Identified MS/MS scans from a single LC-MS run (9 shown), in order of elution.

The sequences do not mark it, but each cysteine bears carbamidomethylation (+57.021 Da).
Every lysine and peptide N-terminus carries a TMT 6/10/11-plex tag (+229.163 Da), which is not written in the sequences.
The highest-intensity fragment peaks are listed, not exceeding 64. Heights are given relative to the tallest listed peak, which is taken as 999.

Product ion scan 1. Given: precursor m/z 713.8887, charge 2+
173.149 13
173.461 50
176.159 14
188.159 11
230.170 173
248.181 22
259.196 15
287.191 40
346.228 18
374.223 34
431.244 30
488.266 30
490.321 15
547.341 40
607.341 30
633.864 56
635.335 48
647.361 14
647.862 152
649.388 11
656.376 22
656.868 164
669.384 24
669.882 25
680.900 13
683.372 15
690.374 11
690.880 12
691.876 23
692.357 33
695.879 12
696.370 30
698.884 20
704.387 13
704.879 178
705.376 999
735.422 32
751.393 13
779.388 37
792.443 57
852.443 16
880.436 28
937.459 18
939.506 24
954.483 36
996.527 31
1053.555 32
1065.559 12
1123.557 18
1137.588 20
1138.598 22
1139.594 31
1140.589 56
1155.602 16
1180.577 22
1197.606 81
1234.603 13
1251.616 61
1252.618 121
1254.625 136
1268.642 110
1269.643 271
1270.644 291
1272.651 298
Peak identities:
490.321 → y2 +KN
547.341 → y3 +G
735.422 → y5 +ST
792.443 → y6 +G
939.506 → y7 +F
996.527 → y8 +G
1053.555 → y9 +G
1140.589 → y10 +S
287.191 → b1 +G
374.223 → b2 +S
431.244 → b3 +G
488.266 → b4 +G
635.335 → b5 +F
692.357 → b6 +G
779.388 → b7 +S
880.436 → b8 +T
937.459 → b9 +G
647.862 → b10^2 +K
1123.557 → y10-NH3
259.196 → a1
346.228 → a2
607.341 → a5
751.393 → a7
852.443 → a8
704.879 → precursor-H2O^2
705.376 → precursor-NH3^2
230.170 → tag ion
Putative peptide: GSGGFGSTGKN
Assignment confidence: almost certain
Also possible: n/a
Chemical formula: C55[13C]8H101N15[15N]2O20; Error: +0.7 ppm; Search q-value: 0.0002; Source protein: Deoxyuridine 5'-triphosphate nucleotidohydrolase, mitochondrial (DUT, P33316); Taxon: Homo sapiens

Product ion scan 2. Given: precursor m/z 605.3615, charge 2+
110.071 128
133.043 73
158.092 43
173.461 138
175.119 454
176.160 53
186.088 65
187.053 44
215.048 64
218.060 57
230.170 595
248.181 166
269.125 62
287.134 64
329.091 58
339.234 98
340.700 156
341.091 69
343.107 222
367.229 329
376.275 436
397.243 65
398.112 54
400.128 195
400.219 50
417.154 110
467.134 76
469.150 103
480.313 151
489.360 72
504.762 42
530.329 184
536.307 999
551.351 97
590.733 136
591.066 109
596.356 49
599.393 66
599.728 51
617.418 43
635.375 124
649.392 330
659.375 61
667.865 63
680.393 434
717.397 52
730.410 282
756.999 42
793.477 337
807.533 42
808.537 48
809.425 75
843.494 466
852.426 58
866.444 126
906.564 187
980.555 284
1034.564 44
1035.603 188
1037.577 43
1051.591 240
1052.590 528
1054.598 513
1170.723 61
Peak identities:
175.119 → y1 +R
530.329 → y4 +IIE
659.375 → y5 +E
730.410 → y6 +A
843.494 → y7 +I
367.229 → b1 +H
480.313 → b2 +I
551.351 → b3 +A
680.393 → b4 +E
340.700 → b4^2
793.477 → b5 +I
397.243 → b5^2
906.564 → b6 +I
1035.603 → b7 +E
158.092 → y1-NH3
287.134 → y2-NH3
400.219 → y3-NH3
339.234 → a1
596.356 → precursor-H2O^2
110.071 → imm(H)
230.170 → tag ion
Putative peptide: HIAEIIER
Assignment confidence: almost certain
Also possible: n/a
Chemical formula: C51[13C]4H93N14[15N]O15; Error: +0.4 ppm; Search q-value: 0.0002

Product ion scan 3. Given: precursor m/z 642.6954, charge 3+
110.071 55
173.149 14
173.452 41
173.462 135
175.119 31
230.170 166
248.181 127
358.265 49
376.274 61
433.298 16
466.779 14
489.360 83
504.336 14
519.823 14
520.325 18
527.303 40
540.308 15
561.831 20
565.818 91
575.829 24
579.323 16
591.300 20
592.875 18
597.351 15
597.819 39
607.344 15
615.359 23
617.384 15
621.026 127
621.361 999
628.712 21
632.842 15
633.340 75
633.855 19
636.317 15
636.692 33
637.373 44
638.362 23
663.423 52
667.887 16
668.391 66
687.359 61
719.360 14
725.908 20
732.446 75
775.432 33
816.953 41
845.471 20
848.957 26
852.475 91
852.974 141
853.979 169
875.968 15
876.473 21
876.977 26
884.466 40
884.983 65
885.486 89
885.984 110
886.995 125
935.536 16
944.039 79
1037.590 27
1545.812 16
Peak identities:
376.274 → y1 +K
489.360 → y2 +L
732.446 → y4 +QD
668.391 → y7^2 +KMD
725.908 → y8^2 +D
775.432 → y9^2 +V
591.300 → b3 +M(+15.99)VD
540.308 → b5^2 +KM
597.819 → b6^2 +D
719.360 → b8^2 +QD
358.265 → y1-H2O
527.303 → b3-CH4SO
621.361 → precursor-CH4SO^3
636.692 → precursor-H2O^3
230.170 → tag ion
Putative peptide: M(+15.99)VDKMDQDLK
Assignment confidence: highly likely
Also possible: n/a
Chemical formula: C74[13C]12H147N16[15N]3O25S2; Error: +3.8 ppm; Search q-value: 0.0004; Source protein: Synaptosomal-associated protein 29 (SNAP29, O95721); Taxon: Homo sapiens

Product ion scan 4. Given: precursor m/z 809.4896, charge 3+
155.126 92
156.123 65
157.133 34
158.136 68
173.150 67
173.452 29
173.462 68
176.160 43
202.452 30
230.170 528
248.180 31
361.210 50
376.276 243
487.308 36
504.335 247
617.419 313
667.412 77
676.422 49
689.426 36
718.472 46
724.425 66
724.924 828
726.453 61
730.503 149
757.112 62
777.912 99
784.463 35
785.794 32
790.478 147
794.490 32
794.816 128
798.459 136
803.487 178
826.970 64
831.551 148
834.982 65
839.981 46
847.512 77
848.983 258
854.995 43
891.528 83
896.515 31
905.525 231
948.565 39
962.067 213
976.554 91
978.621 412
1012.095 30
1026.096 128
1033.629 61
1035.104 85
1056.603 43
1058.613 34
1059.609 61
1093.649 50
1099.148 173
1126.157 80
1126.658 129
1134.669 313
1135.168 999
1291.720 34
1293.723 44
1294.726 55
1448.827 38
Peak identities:
376.276 → y1 +K
504.335 → y2 +Q
617.419 → y3 +L
730.503 → y4 +I
831.551 → y5 +T
978.621 → y6 +F
1093.649 → y7 +D
790.478 → y9^2 +EK
854.995 → y10^2 +E
1033.629 → y11^2 +K
689.426 → y11^3
361.210 → b1 +M
718.472 → b2 +K
847.512 → b3 +E
976.554 → b4 +E
667.412 → b5^2 +K
724.924 → b6^2 +D
798.459 → b7^2 +F
848.983 → b8^2 +T
905.525 → b9^2 +I
962.067 → b10^2 +L
1026.096 → b11^2 +Q
487.308 → y2-NH3
839.981 → b8-H2O^2
896.515 → b9-H2O^2
948.565 → a4
803.487 → precursor-H2O^3
230.170 → tag ion
Putative peptide: MKEEKDFTILQK
Assignment confidence: almost certain
Also possible: n/a
Chemical formula: C99[13C]16H192N20[15N]4O29S; Error: +1.8 ppm; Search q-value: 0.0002; Source protein: Outer dense fiber protein 2 (ODF2, Q5BJF6); Taxon: Homo sapiens

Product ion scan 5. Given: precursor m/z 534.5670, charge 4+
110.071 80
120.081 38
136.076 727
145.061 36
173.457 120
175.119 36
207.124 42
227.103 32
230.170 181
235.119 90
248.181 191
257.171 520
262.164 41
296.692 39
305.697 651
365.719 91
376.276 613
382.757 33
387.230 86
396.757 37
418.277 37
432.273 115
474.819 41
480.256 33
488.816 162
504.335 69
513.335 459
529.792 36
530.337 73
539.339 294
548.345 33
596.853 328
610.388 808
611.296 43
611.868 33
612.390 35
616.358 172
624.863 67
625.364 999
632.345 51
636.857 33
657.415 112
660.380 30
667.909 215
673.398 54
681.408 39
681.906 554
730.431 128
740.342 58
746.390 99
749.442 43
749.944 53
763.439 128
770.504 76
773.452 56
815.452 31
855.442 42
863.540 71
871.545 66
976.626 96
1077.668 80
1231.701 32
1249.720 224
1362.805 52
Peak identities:
376.276 → y1 +K
262.164 → y2^2 +M(+15.99)
660.380 → y3 +H
773.452 → y4 +I
387.230 → y4^2
480.256 → y6^2 +GE
529.792 → y7^2 +V
1077.668 → b8
539.339 → b8^2
1362.805 → b11 +VGE
681.906 → b11^2
530.337 → b8-H2O^2
673.398 → b11-NH3^2
110.071 → imm(H)
230.170 → tag ion
Putative peptide: IVHILSNAVGEIHM(+15.99)K
Assignment confidence: highly likely
Also possible: n/a
Chemical formula: C90[13C]8H165N23[15N]2O25S; Error: +2.4 ppm; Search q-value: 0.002; Source protein: Amyloid-beta A4 precursor protein-binding family A member 1 (APBA1, Q02410); Taxon: Homo sapiens
Probable second peptide in the scan: ISGLGLTPEQK (3+, m/z 534.33): y2 504.335, b5 657.415, y4 730.431, b6 770.504, b7 871.545

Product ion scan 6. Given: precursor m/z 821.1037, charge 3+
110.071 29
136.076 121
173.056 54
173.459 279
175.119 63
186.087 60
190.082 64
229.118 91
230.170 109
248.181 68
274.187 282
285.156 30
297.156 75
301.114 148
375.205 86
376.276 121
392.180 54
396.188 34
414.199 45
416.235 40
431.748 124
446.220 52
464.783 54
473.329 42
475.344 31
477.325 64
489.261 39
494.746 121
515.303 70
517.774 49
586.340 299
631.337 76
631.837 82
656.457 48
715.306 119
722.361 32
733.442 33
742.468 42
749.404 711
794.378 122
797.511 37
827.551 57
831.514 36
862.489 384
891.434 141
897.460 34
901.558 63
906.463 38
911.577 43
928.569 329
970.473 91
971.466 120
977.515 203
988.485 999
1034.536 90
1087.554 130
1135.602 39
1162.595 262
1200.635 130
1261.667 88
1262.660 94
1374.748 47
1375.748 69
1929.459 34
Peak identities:
175.119 → y1 +R
274.187 → y2 +V
794.378 → y7
891.434 → y8 +P
446.220 → y8^2
988.485 → y9 +P
494.746 → y9^2
1087.554 → y10 +V
1200.635 → y11 +L
416.235 → b2 +GE
515.303 → b3 +V
586.340 → b4 +A
749.404 → b5 +Y
862.489 → b6 +I
977.515 → b7 +D
1034.536 → b8 +G
1162.595 → b9 +Q
1261.667 → b10 +V
1374.748 → b11 +L
970.473 → y9-H2O
971.466 → y9-NH3
173.056 → DG internal
186.087 → GQ internal
229.118 → EV internal
285.156 → GQV internal
301.114 → DGQ internal
392.180 → YID internal
414.199 → IDGQ internal
136.076 → imm(Y)
230.170 → tag ion
1262.660 → b10 iso1
1375.748 → b11 iso1
Putative peptide: GEVAYIDGQVLVPPGYGQDVR
Assignment confidence: almost certain
Also possible: n/a
Chemical formula: C108[13C]4H174N27[15N]O34; Error: +1.7 ppm; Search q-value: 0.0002; Source protein: Multifunctional protein CAD (CAD, P27708); Taxon: Homo sapiens

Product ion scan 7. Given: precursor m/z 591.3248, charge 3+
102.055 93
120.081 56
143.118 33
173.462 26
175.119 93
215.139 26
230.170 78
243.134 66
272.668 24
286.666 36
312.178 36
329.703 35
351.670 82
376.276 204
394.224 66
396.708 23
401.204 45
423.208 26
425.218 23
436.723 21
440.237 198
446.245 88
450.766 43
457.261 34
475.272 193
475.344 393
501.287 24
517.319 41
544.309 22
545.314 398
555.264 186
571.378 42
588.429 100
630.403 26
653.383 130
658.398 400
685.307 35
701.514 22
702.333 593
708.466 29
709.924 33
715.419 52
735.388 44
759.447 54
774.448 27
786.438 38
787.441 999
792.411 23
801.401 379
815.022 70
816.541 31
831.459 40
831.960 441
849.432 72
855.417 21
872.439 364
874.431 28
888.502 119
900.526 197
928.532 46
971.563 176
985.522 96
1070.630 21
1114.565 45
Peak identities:
175.119 → y1 +R
312.178 → y2 +H
440.237 → y3 +Q
555.264 → y4 +D
702.333 → y5 +F
351.670 → y5^2
801.401 → y6 +V
401.204 → y6^2
872.439 → y7 +A
436.723 → y7^2
985.522 → y8 +L
1114.565 → y9 +E
446.245 → b2 +DT
545.314 → b3 +V
658.398 → b4 +L
787.441 → b5 +E
900.526 → b6 +L
971.563 → b7 +A
1070.630 → b8 +V
423.208 → y3-NH3
685.307 → y5-NH3
855.417 → y7-NH3
517.319 → a3
630.403 → a4
759.447 → a5
215.139 → LE-CO internal
243.134 → LE internal
102.055 → imm(E)
120.081 → imm(F)
230.170 → tag ion
Putative peptide: DTVLELAVFDQHR
Assignment confidence: almost certain
Also possible: n/a
Chemical formula: C76[13C]4H127N20[15N]O24; Error: +3.3 ppm; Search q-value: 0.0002; Source protein: Nuclear pore membrane glycoprotein 210-like (NUP210L, Q5VU65); Taxon: Homo sapiens

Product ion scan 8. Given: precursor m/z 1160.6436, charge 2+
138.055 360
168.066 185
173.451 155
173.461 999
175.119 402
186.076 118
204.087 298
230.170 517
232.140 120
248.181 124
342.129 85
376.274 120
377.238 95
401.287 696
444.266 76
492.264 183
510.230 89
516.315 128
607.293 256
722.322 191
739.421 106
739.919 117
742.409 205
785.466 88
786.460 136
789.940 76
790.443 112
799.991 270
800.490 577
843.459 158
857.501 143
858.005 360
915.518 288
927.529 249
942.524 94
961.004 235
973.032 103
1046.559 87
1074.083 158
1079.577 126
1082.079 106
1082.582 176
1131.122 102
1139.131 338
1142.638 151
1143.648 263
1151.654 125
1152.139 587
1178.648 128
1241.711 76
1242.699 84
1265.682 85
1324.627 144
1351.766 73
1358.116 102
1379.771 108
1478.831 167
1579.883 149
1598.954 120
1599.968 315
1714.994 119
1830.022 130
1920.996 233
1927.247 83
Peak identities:
175.119 → y1 +R
401.287 → y3 +IL
516.315 → y4 +D
742.409 → y6 +PE
843.459 → y7 +T
942.524 → y8 +V
1142.638 → y10 +SI
1241.711 → y11 +V
1598.954 → y12 +K
799.991 → y12^2
857.501 → y13^2 +D
377.238 → b1 +F
492.264 → b2 +D
607.293 → b3 +D
722.322 → b4 +D
1079.577 → b5 +K
1178.648 → b6 +V
1265.682 → b7 +S
739.421 → b9^2 +IV
789.940 → b10^2 +T
1152.139 → precursor-NH3^2
342.129 → PED internal
230.170 → tag ion
739.919 → b9^2 iso1
790.443 → b10^2 iso1
Putative peptide: FDDDKVSIVTPEDILR
Assignment confidence: almost certain
Also possible: n/a
Chemical formula: C98[13C]8H172N22[15N]2O33; Error: -0.1 ppm; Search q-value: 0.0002; Source protein: Ubiquitin carboxyl-terminal hydrolase 14 (USP14, P54578); Taxon: Homo sapiens

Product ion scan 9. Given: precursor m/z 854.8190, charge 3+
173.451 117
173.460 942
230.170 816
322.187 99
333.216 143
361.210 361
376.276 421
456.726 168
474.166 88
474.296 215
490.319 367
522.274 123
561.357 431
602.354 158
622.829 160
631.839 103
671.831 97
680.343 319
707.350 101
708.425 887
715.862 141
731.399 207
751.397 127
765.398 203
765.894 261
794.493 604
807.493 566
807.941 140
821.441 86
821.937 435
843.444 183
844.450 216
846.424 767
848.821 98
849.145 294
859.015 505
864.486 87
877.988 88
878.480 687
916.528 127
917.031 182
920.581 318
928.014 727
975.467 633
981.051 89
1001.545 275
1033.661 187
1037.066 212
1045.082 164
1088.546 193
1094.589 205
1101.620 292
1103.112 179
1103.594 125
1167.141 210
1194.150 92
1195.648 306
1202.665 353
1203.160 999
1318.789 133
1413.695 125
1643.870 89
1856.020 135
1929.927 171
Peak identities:
376.276 → y1 +K
490.319 → y2 +N
561.357 → y3 +A
708.425 → y4 +F
807.493 → y5 +V
920.581 → y6 +L
1033.661 → y7 +L
1318.789 → y10 +DAV
794.493 → y12^2 +LR
859.015 → y13^2 +E
916.528 → y14^2 +D
981.051 → y15^2 +E
1045.082 → y16^2 +Q
1101.620 → y17^2 +L
361.210 → b1 +M
474.296 → b2 +L
602.354 → b3 +Q
731.399 → b4 +E
846.424 → b5 +D
975.467 → b6 +E
1088.546 → b7 +L
622.829 → b8^2 +R
680.343 → b9^2 +D
715.862 → b10^2 +A
765.398 → b11^2 +V
821.937 → b12^2 +L
878.480 → b13^2 +L
928.014 → b14^2 +V
1001.545 → b15^2 +F
1037.066 → b16^2 +A
671.831 → b9-NH3^2
1413.695 → b10-NH3
707.350 → b10-NH3^2
333.216 → a1
848.821 → precursor-H2O^3
849.145 → precursor-NH3^3
230.170 → tag ion
765.894 → b11^2 iso1
917.031 → y14^2 iso1
Putative peptide: MLQEDELRDAVLLVFANK
Assignment confidence: almost certain
Also possible: n/a
Chemical formula: C109[13C]8H194N26[15N]2O33S; Error: +2.3 ppm; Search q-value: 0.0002; Source protein: ADP-ribosylation factor 5 (ARF5, P84085); Taxon: Homo sapiens

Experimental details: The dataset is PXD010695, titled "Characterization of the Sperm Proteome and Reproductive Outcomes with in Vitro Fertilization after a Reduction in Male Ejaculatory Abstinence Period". The sample under study is from Homo sapiens. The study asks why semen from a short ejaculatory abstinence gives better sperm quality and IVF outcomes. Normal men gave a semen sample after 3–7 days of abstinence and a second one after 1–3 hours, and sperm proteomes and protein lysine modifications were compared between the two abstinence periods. Sperm proteins digested with trypsin; label-free LC-MS/MS proteomics and analysis of lysine modifications (trimethyl, butyryl, propionyl, malonyl). Enzyme used for proteolysis: trypsin. These are HCD spectra acquired on Orbitrap Fusion.